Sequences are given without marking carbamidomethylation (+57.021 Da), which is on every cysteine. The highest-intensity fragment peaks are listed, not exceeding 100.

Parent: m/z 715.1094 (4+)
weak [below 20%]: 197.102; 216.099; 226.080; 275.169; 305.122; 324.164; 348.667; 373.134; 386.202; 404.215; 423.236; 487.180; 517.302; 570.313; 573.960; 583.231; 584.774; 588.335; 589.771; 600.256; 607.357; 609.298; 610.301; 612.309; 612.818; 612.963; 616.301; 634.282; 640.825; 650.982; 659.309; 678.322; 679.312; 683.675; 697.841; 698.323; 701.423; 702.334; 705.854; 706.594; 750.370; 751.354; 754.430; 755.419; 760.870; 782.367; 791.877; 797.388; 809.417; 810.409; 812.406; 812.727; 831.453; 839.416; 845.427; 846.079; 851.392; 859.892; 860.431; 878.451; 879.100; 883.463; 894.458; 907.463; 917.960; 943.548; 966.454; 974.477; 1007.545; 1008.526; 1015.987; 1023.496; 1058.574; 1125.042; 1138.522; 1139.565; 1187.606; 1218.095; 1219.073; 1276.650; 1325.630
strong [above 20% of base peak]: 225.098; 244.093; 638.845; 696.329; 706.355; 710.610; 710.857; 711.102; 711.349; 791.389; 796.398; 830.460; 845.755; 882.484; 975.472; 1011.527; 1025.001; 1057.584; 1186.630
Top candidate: HSVVGESIVDDKAEDHKEQFTAFIR, very strong
Chemical formula: C125H193N35O42
Monoisotopic mass: 2856.4042 Da
Precursor error: +1.5 ppm
Cleavages seen: 18 of 24
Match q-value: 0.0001
Protein: GH18 domain-containing protein (PSYICH_LOCUS14918, A0A9P0D5I4)
Order not shown by the fragments: G5-E6, E14-D15, T21-R25
Annotated peaks: a2 (197.102) | b2 (225.098) | b3 (324.164) | b7^2+ (348.667) | internal KEQ (386.202) | b4 (423.236) | y9^2+ (570.313) | y14^3+ (573.960) | y5 (607.357) | b6 (609.298) | y15^3+ (612.309) | b17^3+ (616.301) | y10^2+ (638.845) | b18^3+ (659.309) | b7-H2O (678.322) | y17^3+ (683.675) | b7 (696.329) | precursor-H2O^4+ (710.610) | precursor-NH3^4+ (710.857) | precursor-NH3^4+ iso1 (711.102) | precursor-NH3^4+ iso2 (711.349) | y19^3+ (750.370) | y6 (754.430) | y12^2+ (760.870) | b15-H2O^2+ (782.367) | b15^2+ (791.389) | y13^2+ (796.398) | b8 (809.417) | y21^3+ (812.406) | y22^3+ (845.427) | y22^3+ iso1 (845.755) | b16-NH3^2+ (851.392) | b16^2+ (859.892) | y14^2+ (860.431) | y23^3+ (878.451) | y7 (882.484) | y24^3+ (907.463) | y15^2+ (917.960) | y16-H2O^2+ (966.454) | y16^2+ (975.472) | y8 (1011.527) | y17-H2O^2+ (1015.987) | b10 (1023.496) | y17^2+ (1025.001) | y19^2+ (1125.042) | b11 (1138.522) | y21^2+ (1218.095)
Likely also present: NEENIELAIEQK [z=2] - b2 (244.093) | y2 (275.169) | b3 (373.134) | y3 (404.215) | b4 (487.180) | y4 (517.302) | y5 (588.335) | y6 (701.423) | y7 (830.460) | y8 (943.548) | y9 (1057.584) | y10 (1186.630)

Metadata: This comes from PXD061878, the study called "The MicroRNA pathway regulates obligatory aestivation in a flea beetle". This sample is of Psylliodes chrysocephalus origin. The proteins underwent trypsin digestion. Spectra were recorded on Q Exactive using HCD fragmentation.